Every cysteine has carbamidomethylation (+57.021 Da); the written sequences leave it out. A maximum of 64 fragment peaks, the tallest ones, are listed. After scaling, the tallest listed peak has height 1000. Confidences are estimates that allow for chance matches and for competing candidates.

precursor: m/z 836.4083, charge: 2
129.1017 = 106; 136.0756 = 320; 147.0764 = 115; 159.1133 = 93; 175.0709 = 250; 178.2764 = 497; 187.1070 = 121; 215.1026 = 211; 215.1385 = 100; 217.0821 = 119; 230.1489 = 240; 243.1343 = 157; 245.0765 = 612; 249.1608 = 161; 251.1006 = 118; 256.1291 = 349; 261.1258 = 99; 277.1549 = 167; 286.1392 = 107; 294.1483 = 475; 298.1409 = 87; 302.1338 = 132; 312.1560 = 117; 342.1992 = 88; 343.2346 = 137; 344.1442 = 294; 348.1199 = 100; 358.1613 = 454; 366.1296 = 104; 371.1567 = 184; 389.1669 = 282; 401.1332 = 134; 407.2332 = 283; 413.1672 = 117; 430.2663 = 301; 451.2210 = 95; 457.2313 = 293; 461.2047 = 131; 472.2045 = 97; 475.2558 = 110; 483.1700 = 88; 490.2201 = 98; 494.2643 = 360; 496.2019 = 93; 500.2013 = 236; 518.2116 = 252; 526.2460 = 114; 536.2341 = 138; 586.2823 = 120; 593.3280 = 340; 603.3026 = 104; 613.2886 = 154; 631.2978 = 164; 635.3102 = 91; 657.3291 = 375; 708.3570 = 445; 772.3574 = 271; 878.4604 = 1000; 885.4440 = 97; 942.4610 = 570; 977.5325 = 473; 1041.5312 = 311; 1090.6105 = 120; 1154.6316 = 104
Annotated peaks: 294.1483 -> y2; 407.2332 -> y3; 494.2643 -> y4; 657.3291 -> y5; 772.3574 -> y6; 885.4440 -> y7; 942.4610 -> y8; 1041.5312 -> y9; 175.0709 -> b2; 389.1669 -> b4; 518.2116 -> b5; 631.2978 -> b6; 129.1017 -> y1-H2O; 230.1489 -> y2-CH4SO; 343.2346 -> y3-CH4SO; 430.2663 -> y4-CH4SO; 593.3280 -> y5-CH4SO; 708.3570 -> y6-CH4SO; 878.4604 -> y8-CH4SO; 977.5325 -> y9-CH4SO; 1090.6105 -> y10-CH4SO; 256.1291 -> b3-H2O; 371.1567 -> b4-H2O; 500.2013 -> b5-H2O; 613.2886 -> b6-H2O; 147.0764 -> a2; 603.3026 -> a6; 286.1392 -> GID internal; 302.1338 -> SVD internal; 344.1442 -> VDE internal; 348.1199 -> DYS-H2O internal; 358.1613 -> DEL internal; 366.1296 -> DYS internal; 457.2313 -> VDEL internal; 136.0756 -> imm. Y
Top hit: SSVDELVGIDYSLM[Oxidation]K
Estimated confidence: 0.99
Chemical formula: C72H118N16O27S; Theoretical neutral mass: 1670.8073 Da; Mass error: -3.1 ppm; Matched intensity: 70%; Backbone bonds with an ion: 11 of 14; Observed mass: 1670.802 Da; Order not fixed by the main ion series: V3-D4, M14-K15

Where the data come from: The sample originates from Homo sapiens. Recorded for this sample: material: conditioned medium; strain: leader subpopulation. The protease used was trypsin. The measurements used Thermo Orbitrap Fusion Lumos Tribrid as the mass spectrometer and HCD for fragmentation.